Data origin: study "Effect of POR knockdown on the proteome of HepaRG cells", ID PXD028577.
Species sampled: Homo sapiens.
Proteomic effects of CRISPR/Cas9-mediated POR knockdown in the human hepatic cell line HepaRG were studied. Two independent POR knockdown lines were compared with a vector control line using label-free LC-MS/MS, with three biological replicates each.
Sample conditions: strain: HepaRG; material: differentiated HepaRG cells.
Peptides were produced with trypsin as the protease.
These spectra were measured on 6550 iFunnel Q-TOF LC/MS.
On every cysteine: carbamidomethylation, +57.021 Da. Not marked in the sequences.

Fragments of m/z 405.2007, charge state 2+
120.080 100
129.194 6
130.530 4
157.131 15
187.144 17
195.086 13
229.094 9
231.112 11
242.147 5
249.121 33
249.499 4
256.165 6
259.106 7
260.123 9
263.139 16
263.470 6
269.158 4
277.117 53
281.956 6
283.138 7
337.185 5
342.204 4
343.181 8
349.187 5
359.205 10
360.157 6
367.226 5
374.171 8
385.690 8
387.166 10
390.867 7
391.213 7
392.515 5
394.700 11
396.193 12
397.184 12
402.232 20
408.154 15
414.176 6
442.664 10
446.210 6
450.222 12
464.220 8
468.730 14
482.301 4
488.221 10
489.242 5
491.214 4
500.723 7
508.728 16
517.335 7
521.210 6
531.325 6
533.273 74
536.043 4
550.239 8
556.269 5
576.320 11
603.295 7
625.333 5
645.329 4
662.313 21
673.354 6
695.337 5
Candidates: {"FEMPASK": 0.65, "something else": 0.35}
Fragment matches:
- imm. F, 120.080
- a2, 249.121
- b2-18, 259.106
- b2, 277.117
- internal MPAS, 387.166
- precursor-18^2, 396.193
- y4, 402.232
- b3, 408.154
- y5, 533.273
- y6, 662.313